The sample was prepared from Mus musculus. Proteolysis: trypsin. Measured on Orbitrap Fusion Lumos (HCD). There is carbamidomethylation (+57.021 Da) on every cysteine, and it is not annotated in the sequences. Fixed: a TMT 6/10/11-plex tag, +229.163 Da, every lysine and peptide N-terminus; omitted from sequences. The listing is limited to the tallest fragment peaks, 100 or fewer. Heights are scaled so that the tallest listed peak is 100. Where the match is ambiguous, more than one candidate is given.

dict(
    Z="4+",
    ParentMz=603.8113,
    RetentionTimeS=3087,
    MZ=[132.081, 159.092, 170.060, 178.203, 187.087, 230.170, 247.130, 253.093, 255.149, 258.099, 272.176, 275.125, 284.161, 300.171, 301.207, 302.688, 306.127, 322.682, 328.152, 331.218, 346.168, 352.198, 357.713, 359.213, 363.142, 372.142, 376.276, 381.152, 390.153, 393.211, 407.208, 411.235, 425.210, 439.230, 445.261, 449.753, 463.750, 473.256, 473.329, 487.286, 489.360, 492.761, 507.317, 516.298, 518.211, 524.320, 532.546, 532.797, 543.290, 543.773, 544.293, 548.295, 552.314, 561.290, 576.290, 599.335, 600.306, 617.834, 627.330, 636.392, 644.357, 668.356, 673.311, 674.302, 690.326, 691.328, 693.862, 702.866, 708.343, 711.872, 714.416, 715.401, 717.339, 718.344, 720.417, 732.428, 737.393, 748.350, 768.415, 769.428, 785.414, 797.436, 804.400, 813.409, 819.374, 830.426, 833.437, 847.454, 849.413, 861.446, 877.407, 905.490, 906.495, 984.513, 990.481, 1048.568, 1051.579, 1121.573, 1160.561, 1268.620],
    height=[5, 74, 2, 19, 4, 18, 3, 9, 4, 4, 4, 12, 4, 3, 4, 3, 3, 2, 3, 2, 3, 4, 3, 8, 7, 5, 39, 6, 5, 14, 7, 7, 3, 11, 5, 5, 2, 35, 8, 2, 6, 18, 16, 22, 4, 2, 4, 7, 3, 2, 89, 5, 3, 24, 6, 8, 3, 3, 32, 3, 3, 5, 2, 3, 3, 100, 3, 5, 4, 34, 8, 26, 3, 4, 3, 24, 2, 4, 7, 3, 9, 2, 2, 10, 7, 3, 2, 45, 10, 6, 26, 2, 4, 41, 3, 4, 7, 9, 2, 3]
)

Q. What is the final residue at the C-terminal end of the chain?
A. Lysine, written K.

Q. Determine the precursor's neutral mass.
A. The m/z less the proton mass (1.00728), all multiplied by 4, is 2411.216 Da.

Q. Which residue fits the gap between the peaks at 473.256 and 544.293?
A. Taking the difference yields 71.037, in agreement with alanine (A), residue mass 71.037.

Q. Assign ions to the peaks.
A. {"376.276": "y1 +K", "507.317": "y2 +M", "302.688": "y3 2+ +P", "732.428": "y4 +Q", "847.454": "y5 +D", "984.513": "y6 +H", "492.761": "y6 2+", "1121.573": "y7 +H", "561.290": "y7 2+", "617.834": "y8 2+ +I", "668.356": "y9 2+ +T", "711.872": "y10 2+ +S", "768.415": "y11 2+ +L", "861.446": "y12 2+ +W", "359.213": "b1 +E", "473.256": "b2 +N", "544.293": "b3 +A", "691.328": "b4 +M[Oxidation]", "877.407": "b5 +W", "714.416": "y4-H2O", "715.401": "y4-NH3", "830.426": "y5-NH3", "702.866": "y10-H2O 2+", "627.330": "b4-CH4SO", "674.302": "b4-NH3", "813.409": "b5-CH4SO", "1160.561": "b8-H2O", "331.218": "a1", "445.261": "a2", "516.298": "a3", "849.413": "a5", "247.130": "internal-HH-CO", "253.093": "internal-HD", "272.176": "internal-WL-CO", "275.125": "internal-HH", "300.171": "internal-WL", "352.198": "internal-TIH", "381.152": "internal-HDQ", "390.153": "internal-HHD", "439.230": "internal-STIH", "518.211": "internal-HHDQ", "159.092": "immonium W", "230.170": "whole tag"}

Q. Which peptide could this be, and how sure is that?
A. ENAM[Oxidation]WLSTIHHDQPMK [99%]

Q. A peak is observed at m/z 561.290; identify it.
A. The ion observed at m/z 561.290 is y7 2+. It represents the last 7 residues (HHDQPMK), charge 2+.

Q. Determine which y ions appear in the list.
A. y1, y2, y3, y4, y5, y6, y7, y8, y9, y10, y11 and y12.